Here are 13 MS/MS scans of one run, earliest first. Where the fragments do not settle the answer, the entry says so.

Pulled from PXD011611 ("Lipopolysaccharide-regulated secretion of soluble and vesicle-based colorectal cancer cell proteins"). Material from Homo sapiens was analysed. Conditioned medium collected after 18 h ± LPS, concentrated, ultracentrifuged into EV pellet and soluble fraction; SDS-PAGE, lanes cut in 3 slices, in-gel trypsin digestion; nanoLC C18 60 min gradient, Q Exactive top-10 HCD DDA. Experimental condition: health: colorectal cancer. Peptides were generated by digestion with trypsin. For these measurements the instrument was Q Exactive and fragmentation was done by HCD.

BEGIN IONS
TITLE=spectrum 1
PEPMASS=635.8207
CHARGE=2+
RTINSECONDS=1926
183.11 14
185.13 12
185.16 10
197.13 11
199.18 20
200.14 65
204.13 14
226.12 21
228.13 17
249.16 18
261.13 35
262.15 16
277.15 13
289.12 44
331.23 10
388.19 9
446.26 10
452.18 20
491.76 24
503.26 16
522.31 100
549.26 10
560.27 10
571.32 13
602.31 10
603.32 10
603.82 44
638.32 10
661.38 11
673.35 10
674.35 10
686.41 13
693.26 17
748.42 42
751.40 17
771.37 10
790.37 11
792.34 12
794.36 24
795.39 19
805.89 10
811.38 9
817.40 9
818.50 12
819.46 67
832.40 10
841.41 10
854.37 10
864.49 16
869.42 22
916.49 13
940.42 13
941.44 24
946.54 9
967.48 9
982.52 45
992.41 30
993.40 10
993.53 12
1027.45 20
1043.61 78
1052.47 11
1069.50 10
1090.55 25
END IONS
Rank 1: (+27.99)-M(+15.99)IYASSKDAIK, probability 0.80
Marked peaks:
ion	m/z
y8	819.46
y9	982.52
b2	289.12
parent-CH4SO²⁺	603.82
y7	748.42
a2	261.13
y9²⁺	491.76
b3	452.18
b8	940.42
y6	661.38
y4	446.26
y3	331.23
b3-CH4SO	388.19

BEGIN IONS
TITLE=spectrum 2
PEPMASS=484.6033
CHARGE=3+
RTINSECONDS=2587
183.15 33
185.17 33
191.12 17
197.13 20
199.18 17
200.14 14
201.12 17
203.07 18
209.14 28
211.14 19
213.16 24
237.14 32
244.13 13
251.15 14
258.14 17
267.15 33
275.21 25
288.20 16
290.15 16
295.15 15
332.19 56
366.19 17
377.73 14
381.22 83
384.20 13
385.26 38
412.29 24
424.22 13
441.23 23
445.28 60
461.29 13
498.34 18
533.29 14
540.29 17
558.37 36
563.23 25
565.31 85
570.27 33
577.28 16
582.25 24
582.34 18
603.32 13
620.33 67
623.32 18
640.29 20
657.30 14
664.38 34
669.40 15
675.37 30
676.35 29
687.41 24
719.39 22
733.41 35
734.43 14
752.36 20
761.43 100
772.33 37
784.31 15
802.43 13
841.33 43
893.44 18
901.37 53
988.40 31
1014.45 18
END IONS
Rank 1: KAVLFC(+57.02)LSE(+14.02)DKK, probability 0.75; else KAVLFC(+57.02)LSED(+14.02)KK, probability 0.10
From protein: Cofilin-1 (CFL1, P23528)
Position in protein: 34-45
Marked peaks (best match):
ion	m/z
y5	620.33
y6	733.41
y4²⁺	267.15
y2	275.21
b4	412.29
b6	719.39
y7	893.44
y4-H2O²⁺	258.14
b2	200.14
y4	533.29

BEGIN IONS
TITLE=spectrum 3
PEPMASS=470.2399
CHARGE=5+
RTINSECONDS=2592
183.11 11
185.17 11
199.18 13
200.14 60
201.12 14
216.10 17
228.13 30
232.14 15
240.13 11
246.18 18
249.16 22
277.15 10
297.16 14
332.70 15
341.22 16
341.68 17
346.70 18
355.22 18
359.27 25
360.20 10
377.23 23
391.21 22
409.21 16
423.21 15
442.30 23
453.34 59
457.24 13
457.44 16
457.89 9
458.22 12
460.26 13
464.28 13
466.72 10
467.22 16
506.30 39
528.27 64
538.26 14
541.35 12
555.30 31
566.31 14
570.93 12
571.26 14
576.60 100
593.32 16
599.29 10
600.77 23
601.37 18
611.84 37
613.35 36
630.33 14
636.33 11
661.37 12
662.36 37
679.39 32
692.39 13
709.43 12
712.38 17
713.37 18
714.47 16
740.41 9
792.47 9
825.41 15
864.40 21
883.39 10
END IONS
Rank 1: SFRHPGYSTQTHVNDLM(+15.99)LVK at M+1, probability 0.99
From protein: Kallikrein-7 (KLK7, P49862)
Position in protein: 98-117
Residues whose order the peaks leave open: S1-R3, P5-G6, T9-Q10, T11-H12, V13-N14, V19-K20
Marked peaks:
ion	m/z
b15³⁺	576.60
b4	528.27
y4	506.30
y3	359.27
y4-CH4SO	442.30
b3	391.21
b15²⁺	864.40
y2	246.18
b6²⁺	341.68
y10²⁺	593.32
b12³⁺	467.22
parent-CH4SO⁵⁺ M+1	457.44
b7²⁺	423.21
b14³⁺	538.26
parent-CH4SO⁵⁺	457.24
b8²⁺	466.72
internal M(+15.99)LV	360.20

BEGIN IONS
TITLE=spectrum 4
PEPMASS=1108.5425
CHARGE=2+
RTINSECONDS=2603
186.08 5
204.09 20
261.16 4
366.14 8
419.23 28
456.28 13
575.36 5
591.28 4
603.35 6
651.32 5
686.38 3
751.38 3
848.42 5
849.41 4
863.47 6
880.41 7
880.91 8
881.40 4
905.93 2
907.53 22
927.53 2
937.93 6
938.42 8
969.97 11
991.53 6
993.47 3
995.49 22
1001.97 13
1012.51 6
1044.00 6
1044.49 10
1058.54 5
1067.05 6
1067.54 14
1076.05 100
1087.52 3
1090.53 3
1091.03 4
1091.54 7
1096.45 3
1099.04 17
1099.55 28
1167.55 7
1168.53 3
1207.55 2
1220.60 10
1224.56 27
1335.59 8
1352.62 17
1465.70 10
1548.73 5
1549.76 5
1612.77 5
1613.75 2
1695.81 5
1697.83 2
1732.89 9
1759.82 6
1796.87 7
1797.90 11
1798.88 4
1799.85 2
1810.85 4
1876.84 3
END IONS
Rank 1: VIKDFM(+15.99)IQGGDFTRGDGTGGK at M+1, probability 0.99
From protein: Peptidyl-prolyl cis-trans isomerase B (PPIB, P23284)
Position in protein: 96-116
Residues whose order the peaks leave open: V1-I2, G10-D11, T13-R14, G15-D16, G17-T18, G19-K21
Marked peaks:
ion	m/z
parent-CH4SO²⁺	1076.05
parent-NH3²⁺	1099.55
y5	419.23
y13	1224.56
y10	995.49
y14	1352.62
parent-H2O²⁺	1099.04
b4	456.28
y19²⁺	1001.97
y19-CH4SO²⁺	969.97
y15	1465.70
b11	1220.60
y17²⁺ M+1	880.91
y14-NH3	1335.59
y18²⁺ M+1	938.42
b16	1796.87
y17²⁺	880.41
y12	1167.55
b5	603.35
y17	1759.82
b7	863.47
y18²⁺	937.93
b8	991.53
y9	848.42
y16-CH4SO	1548.73
y17-CH4SO	1695.81
a5	575.36
y3	261.16
y18-CH4SO	1810.85
y7	591.28
b6-CH4SO	686.38
b8-CH4SO	927.53
y18-CH4SO²⁺	905.93

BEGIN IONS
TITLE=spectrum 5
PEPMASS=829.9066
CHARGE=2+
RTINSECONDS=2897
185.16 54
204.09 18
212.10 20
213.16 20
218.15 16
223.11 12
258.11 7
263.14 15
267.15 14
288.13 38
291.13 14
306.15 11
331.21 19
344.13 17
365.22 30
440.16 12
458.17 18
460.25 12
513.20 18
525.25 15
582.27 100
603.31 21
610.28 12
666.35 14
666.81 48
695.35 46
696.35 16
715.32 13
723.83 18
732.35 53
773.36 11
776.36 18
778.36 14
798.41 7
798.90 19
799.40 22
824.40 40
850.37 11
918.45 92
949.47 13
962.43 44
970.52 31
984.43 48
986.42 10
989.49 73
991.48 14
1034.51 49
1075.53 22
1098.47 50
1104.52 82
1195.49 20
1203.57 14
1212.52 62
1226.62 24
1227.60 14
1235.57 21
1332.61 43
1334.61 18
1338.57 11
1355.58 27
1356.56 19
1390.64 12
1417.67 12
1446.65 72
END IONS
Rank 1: LVGGPMDASVEE(+14.02)EGVR, probability 0.80; else LVGGPMDASVEEE(+14.02)GVR, probability 0.05
From protein: Cystatin-C (CST3, P01034)
Position in protein: 35-50
Marked peaks (best match):
ion	m/z
y8	918.45
y10	1104.52
y9	989.49
y14	1446.65
a2	185.16
y6	732.35
y12²⁺	666.81
y12	1332.61
y11	1235.57
y5	603.31
b2	213.16
internal GGP	212.10
y3	331.21
y14²⁺	723.83
internal PMD	344.13
y6-NH3	715.32
y4	460.25
y15²⁺	773.36

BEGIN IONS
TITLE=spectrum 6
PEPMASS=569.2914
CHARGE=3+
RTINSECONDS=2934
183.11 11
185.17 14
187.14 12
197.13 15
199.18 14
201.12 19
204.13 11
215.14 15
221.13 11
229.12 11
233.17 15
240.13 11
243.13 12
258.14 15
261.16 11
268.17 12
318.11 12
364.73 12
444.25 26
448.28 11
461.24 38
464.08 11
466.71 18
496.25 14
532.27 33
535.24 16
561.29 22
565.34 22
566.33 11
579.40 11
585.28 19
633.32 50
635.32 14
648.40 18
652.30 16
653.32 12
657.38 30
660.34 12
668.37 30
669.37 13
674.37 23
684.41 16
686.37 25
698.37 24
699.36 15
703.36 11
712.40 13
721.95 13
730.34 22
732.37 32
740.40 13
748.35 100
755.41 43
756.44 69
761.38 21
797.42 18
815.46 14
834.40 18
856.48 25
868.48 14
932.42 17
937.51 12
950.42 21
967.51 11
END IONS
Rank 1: GPIKFNVW(+15.99)DTAGQEK, probability 0.90
From protein: GTP-binding nuclear protein Ran (RAN, P62826)
Position in protein: 57-71
Residues whose order the peaks leave open: G1-I3, K4-V7, G12-K15
Marked peaks:
ion	m/z
y7	748.35
b7	756.44
y6	633.32
y4	461.24
y5	532.27
y7-H2O	730.34
y8	950.42
y8-H2O²⁺	466.71
y8-H2O	932.42
y2-H2O	258.14
b3	268.17

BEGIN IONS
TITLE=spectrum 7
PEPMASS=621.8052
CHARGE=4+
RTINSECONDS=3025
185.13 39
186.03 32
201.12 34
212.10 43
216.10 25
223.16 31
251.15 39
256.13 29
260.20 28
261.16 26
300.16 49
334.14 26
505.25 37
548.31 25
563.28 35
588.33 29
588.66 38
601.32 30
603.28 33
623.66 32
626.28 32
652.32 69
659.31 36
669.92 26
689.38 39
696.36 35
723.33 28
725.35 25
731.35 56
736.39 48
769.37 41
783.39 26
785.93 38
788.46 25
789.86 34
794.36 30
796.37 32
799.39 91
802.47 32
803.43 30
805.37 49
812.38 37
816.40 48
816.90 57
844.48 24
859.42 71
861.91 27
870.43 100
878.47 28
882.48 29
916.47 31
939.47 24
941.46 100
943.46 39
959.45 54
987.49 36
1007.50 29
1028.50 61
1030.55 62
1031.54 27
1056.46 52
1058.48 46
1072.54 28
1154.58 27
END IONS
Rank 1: HN(+0.98)GTGGKSIYGEKFEDENFILK, probability 0.75
Marked peaks:
ion	m/z
y13²⁺ M+1	816.90
b19²⁺	1056.46
y13²⁺	816.40
y15²⁺	916.47
y8	1007.50
y2	260.20
y7	878.47
y9	1154.58

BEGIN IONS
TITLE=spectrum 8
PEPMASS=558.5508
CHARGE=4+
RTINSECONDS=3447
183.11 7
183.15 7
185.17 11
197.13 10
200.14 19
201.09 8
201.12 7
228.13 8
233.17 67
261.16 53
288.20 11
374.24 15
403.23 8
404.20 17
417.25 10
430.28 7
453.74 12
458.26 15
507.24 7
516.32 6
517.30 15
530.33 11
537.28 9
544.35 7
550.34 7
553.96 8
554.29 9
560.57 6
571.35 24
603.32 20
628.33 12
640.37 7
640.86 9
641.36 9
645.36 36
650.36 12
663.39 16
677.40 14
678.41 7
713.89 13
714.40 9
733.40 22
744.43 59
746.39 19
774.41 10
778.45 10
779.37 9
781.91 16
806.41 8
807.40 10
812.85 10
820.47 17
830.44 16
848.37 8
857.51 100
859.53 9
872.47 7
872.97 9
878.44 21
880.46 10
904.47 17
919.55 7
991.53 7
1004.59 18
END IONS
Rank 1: KSELLPAGWNNNKDLYVLR at M+1, probability 0.70
Marked peaks:
ion	m/z
b5	571.35
y12²⁺	746.39
y14²⁺	830.44
y13²⁺	781.91
b4	458.26
y2	288.20
y6	778.45
y14³⁺	553.96
y4	550.34

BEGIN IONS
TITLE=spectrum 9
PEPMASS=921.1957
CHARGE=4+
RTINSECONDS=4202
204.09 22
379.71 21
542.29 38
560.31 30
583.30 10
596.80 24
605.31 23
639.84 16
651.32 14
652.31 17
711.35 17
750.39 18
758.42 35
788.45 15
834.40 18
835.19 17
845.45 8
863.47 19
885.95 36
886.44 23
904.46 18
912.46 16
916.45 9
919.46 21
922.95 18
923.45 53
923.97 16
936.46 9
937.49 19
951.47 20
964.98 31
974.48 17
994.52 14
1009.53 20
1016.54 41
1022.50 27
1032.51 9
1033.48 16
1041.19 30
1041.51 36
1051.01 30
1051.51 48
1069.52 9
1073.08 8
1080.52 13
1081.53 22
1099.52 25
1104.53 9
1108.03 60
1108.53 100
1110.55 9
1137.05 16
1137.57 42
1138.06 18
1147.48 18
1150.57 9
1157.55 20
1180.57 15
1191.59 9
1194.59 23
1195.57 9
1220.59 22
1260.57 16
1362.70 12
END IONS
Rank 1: VIKDFM(+15.99)IQGGDFVNGDGTGVASIYRGPFADENFK at M+1, probability 0.75; else VIKDFM(+15.99)IQGGDFVN(+0.98)GDGTGVASIYRGPFADENFK, probability 0.10
From protein: Peptidyl-prolyl cis-trans isomerase H (PPIH, O43447)
Position in protein: 68-101
Marked peaks (best match):
ion	m/z
y21²⁺ M+1	1108.53
y21²⁺	1108.03
y20²⁺ M+1	1051.51
y16²⁺	885.95
y18²⁺	964.98
y20²⁺	1051.01
y19²⁺	1022.50
y21-NH3²⁺	1099.52
b25³⁺	886.44
y33³⁺	1194.59
b11	1220.59
y22²⁺	1157.55
b7	863.47
b6	750.39
y10	1180.57
parent-H2O⁴⁺	916.45
b21²⁺	1069.52
y17²⁺	936.46
b22-NH3²⁺	1104.53
b7-H2O	845.45

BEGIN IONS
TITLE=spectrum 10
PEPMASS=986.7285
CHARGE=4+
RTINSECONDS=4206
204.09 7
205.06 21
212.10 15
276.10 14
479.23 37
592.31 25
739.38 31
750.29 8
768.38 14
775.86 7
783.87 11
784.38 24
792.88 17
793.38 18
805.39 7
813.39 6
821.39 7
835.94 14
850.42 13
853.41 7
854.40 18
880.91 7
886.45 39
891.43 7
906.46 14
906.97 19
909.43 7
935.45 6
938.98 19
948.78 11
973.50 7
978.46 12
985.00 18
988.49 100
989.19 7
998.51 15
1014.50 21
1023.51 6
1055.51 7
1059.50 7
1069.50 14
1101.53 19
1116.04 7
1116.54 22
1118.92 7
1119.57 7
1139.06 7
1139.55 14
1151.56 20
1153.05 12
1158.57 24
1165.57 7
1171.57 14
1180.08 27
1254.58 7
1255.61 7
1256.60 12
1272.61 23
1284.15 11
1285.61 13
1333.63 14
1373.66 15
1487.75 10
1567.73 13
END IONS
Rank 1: FEDENFILKHTGPGILSM(+15.99)ANAGPNTNGSQFFIC(+57.02)TAK at M+1, probability 0.85
From protein: Peptidyl-prolyl cis-trans isomerase A (PPIA, P62937)
Position in protein: 83-118
Residues whose order the peaks leave open: F1-G12, P13-G14, S17-M18, A19-N20, P23-N24, C33-K36
Marked peaks:
ion	m/z
y7	886.45
y4	479.23
y6	739.38
b22²⁺	1180.08
y5	592.31
y10	1158.57
b14-H2O²⁺	784.38
y11	1272.61
b20²⁺ M+1	1116.54
y8	1014.50
b21²⁺	1151.56
y9	1101.53
b16²⁺ M+1	906.97
b14²⁺	793.38
y14²⁺	792.88
internal PN	212.10
y12	1373.66
b22-NH3²⁺	1171.57
b16²⁺	906.46
b14-H2O	1567.73
b24²⁺	1285.61
y24²⁺	1256.60
y14-H2O²⁺	783.87
y15²⁺	821.39
b20²⁺	1116.04
b10-H2O	1255.61
y11-H2O	1254.58
b18²⁺	1023.51

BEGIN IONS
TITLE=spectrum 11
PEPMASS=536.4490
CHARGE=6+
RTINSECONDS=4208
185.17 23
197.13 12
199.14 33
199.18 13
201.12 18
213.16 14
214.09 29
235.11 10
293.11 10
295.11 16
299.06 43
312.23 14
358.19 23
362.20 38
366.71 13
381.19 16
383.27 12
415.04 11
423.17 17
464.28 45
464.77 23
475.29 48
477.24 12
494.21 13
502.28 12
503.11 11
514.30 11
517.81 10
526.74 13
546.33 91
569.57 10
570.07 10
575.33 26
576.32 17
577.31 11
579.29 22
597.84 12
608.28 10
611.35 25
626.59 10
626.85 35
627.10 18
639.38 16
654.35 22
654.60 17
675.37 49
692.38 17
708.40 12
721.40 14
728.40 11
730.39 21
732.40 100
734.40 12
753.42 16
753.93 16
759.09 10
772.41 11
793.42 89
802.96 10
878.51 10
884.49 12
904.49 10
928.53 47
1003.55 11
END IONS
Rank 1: FM(+15.99)QASEDLLKEHYVDLKDRPFFAGLVK at M+1, probability 0.99
Residues whose order the peaks leave open: F1-M2, S5-L8, K10-H12, P20-K27
Marked peaks:
ion	m/z
y12³⁺	464.28
y10²⁺	575.33
b3	423.17
y13²⁺	753.42
b2	295.11
y11²⁺	639.38
y18³⁺	721.40
b4	494.21
y15²⁺	884.49
y19³⁺	759.09
y14²⁺	802.96
b15³⁺	608.28
y9²⁺	517.81
y8	878.51

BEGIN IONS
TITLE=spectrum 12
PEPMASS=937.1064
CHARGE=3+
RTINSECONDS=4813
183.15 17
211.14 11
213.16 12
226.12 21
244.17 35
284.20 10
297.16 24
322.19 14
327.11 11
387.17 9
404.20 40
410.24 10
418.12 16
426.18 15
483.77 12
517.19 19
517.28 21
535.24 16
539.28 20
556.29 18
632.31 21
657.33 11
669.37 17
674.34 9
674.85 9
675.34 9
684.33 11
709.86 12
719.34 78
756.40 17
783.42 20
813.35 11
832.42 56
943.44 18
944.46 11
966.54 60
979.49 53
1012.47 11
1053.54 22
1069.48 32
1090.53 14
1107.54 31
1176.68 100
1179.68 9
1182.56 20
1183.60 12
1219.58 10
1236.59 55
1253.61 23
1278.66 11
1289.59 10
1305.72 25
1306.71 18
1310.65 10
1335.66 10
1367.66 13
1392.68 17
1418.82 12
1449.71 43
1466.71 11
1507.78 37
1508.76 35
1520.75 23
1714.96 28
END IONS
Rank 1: no confident match

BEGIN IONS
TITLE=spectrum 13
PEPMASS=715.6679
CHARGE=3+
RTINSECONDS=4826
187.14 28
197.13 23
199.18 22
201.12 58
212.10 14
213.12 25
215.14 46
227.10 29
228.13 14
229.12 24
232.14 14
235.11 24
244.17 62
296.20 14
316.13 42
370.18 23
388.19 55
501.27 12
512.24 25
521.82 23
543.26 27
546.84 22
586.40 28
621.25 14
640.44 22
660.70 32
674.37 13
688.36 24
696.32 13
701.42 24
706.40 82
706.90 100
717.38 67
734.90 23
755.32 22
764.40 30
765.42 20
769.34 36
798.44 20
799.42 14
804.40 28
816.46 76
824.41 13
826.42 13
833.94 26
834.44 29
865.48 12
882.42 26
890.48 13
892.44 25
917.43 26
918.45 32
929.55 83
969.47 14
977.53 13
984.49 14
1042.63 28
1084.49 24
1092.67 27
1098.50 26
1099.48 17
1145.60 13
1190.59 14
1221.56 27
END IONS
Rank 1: TAFDDAIAELDTLNE(+14.02)DSYK, probability 0.35
Marked peaks:
ion	m/z
y6	769.34
y9	1098.50
y7	882.42
y4	512.24
b6	621.25